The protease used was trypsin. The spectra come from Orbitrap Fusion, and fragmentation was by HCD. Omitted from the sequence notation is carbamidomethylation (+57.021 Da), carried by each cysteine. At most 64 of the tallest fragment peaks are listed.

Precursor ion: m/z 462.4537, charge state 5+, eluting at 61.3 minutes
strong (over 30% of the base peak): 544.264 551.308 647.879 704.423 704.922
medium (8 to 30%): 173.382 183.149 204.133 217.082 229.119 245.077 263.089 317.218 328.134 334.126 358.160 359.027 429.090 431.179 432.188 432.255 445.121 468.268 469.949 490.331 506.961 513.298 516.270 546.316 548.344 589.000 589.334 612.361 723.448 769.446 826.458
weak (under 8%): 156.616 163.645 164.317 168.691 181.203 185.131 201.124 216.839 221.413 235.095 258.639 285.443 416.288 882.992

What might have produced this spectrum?
#1 MMAPILDEIAEDKKGHLVIGK 99%

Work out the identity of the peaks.
201.124,int(LD-CO)
204.133,y2
229.119,int(LD)
235.095,a2
245.077,b2-H2O
263.089,b2
317.218,y3
334.126,b3
358.160,int(LDE)
416.288,y4
431.179,b4
432.255,y12+++
469.949,y13+++
490.331,y9++
516.270,a5
544.264,b5
551.308,y15+++
589.000,y16+++
589.334,y16+++ isotope
612.361,y11++
647.879,y12++
704.423,y13++
704.922,y13++ isotope
723.448,y7
826.458,y15++
882.992,y16++